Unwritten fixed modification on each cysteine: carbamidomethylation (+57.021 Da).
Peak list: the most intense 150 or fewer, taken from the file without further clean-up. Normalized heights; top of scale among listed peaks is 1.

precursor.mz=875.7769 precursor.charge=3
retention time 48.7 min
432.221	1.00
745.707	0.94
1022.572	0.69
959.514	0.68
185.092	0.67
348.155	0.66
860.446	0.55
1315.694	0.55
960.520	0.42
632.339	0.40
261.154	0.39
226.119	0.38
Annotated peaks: 185.092 [b2], 261.154 [y2], 348.155 [b3], 432.221 [y4], 632.339 [y6], 860.446 [y8], 959.514 [y9], 960.520 [y9 M+1], 1315.694 [y12]
Proposed sequence: SPYYNTIDDLKDQIVDLTVGNNK
ID confidence: 90%
Theoretical neutral mass: 2624.2970 Da
Error: +4.5 ppm
Matched intensity: 73%
Bond coverage: 8 of 22
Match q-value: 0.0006
Species: Homo sapiens
Precursor neutral mass: 2624.309 Da
Specificity: one end was not made by the enzyme

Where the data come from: Organism of origin: Toxoplasma gondii RH. The sample: strain: RH TIR1; material: tachyzoites grown in human foreskin fibroblasts; genotype: parental (RHTIR1); treatment: no auxin (IAA); time: 48 h post-infection; extract: anti-HA immunoprecipitate. Proteolysis: trypsin. The instrument was Q Exactive HF, and the fragmentation method was HCD.